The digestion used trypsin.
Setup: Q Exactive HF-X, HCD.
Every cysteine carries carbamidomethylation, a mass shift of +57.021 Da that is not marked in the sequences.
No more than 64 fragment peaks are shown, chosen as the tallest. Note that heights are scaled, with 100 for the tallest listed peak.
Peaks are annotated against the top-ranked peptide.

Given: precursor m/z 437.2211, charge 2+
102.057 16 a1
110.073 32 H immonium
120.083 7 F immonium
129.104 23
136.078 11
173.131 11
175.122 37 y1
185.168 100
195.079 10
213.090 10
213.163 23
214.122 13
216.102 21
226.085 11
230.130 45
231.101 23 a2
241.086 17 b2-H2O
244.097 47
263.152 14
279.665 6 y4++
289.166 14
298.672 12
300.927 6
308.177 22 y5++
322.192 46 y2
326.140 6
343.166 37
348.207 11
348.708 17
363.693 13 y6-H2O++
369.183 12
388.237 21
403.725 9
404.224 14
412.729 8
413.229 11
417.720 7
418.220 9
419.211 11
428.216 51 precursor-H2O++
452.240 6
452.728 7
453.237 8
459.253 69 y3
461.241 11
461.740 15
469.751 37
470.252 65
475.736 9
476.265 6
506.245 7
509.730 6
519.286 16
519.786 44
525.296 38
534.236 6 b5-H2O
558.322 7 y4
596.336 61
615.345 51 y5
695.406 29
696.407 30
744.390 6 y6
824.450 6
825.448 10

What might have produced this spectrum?
* EEGVHFR - confident, 99%

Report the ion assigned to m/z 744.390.
That's y6 at m/z 744.390, in other words the last 6 residues (EGVHFR), charge 1+.

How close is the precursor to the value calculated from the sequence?
Expected m/z 437.2143; deviation +15.5 ppm.

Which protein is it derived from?
Queuine tRNA-ribosyltransferase (tgt, A0A2R8A231, Carnobacterium divergens), residues 113 to 119 (other genes whose proteins hold it: 2).

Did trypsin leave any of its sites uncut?
Missed cleavages: none.